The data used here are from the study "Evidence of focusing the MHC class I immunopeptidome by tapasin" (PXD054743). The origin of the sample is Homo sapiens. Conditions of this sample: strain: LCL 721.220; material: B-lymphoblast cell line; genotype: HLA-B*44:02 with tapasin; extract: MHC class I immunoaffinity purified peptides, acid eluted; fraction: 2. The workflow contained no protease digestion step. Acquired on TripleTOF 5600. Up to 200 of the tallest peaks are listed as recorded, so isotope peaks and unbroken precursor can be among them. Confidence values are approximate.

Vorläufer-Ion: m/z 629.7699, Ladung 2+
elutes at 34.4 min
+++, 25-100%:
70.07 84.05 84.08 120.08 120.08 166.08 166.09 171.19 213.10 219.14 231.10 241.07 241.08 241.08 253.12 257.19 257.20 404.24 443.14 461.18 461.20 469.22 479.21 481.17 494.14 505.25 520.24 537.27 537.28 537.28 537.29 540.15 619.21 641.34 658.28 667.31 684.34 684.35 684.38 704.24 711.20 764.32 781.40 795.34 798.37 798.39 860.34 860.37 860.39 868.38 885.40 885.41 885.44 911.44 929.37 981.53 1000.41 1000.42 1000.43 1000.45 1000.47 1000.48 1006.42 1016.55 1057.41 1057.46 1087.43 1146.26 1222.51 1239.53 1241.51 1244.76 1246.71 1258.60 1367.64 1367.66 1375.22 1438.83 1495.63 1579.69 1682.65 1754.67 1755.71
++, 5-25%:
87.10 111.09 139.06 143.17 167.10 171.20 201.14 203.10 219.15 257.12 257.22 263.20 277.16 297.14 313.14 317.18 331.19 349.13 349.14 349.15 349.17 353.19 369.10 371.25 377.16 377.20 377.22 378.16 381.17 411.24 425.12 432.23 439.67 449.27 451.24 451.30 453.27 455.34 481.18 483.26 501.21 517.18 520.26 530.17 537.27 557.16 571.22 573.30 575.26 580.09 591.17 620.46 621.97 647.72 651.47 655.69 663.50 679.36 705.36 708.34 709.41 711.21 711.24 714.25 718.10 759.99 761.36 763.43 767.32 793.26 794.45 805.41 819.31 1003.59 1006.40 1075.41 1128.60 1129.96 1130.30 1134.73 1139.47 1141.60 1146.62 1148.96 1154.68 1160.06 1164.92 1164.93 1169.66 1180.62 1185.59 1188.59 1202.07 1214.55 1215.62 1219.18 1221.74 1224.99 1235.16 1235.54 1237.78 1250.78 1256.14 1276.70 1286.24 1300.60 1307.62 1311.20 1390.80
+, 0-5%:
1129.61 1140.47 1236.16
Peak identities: 166.09 = y1 +F, 253.12 = y2 +S, 537.28 = y4 +RQ, 684.34 = y5 +F, 798.39 = y6 +N, 885.41 = y7 +S, 1000.45 = y8 +D, 1006.42 = b8, 520.24 = y4-NH3, 667.31 = y5-NH3, 868.38 = y7-NH3, 241.08 = b2-H2O, 443.14 = b4-H2O, 704.24 = b6-H2O, 860.34 = b7-H2O, 231.10 = a2, 349.15 = internal-SNF, 505.25 = internal-SNFR, 120.08 = immonium F
ID: EEDSNFRQSF [0.99]
Chemical formula: C53H75N15O21 | Error: -0.8 ppm | Intensity explained: 17% | Cleavages seen: 7 of 9 | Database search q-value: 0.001 | From protein: Immunoglobulin-like domain-containing receptor 2 (ILDR2, Q71H61) | Protein's organism: Homo sapiens | Measured neutral mass: 1257.525 Da | Order not fixed by the main ion series: R7-Q8